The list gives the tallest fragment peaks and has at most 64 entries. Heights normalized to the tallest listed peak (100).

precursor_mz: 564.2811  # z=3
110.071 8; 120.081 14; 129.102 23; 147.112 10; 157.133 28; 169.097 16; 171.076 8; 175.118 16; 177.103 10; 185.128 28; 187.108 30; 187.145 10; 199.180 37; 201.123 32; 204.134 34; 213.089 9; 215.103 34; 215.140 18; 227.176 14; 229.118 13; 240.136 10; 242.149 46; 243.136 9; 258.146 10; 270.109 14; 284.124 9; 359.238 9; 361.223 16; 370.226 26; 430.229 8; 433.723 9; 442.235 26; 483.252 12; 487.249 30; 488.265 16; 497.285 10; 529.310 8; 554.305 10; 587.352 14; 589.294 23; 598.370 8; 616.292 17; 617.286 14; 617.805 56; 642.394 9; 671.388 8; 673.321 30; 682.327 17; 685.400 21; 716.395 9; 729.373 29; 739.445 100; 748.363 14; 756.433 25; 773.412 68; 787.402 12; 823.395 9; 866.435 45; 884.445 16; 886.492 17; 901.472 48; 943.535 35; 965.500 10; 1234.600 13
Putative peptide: VDIEGPDVHLEGPEGK
Conf.: confident
Molecular formula: C73H115N19O27
Error: +0.3 ppm
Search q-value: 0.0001
Matched peaks: 147.112 (y(1)); 204.134 (y(2)); 430.229 (y(4)); 487.249 (y(5)); 616.292 (y(6)); 729.373 (y(7)); 866.435 (y(8)); 433.723 (y(8)^2); 965.500 (y(9)); 483.252 (y(9)^2); 589.294 (y(11)^2); 1234.600 (y(12)); 617.805 (y(12)^2); 682.327 (y(13)^2); 215.103 (b(2)); 129.102 (y(1)-H2O); 673.321 (y(13)-H2O^2); 187.108 (a(2)); 270.109 (internal-GPD); 284.124 (internal-EGP); 110.071 (imm(H))
Apparently also in the isolation window: LLQGEVEALR, 2+, precursor 564.33. Ions: 175.118 (y(1)); 227.176 (b(2)); 359.238 (y(3)); 587.352 (y(5)); 716.395 (y(6)); 773.412 (y(7)); 901.472 (y(8))

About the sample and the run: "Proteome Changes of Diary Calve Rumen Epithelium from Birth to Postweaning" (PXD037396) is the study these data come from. organism=Bos taurus. Recorded for this sample: strain: Holstein; material: rumen epithelium. Digestion was done with trypsin. The fragmentation method was HCD, and the measurements were made on Q Exactive HF.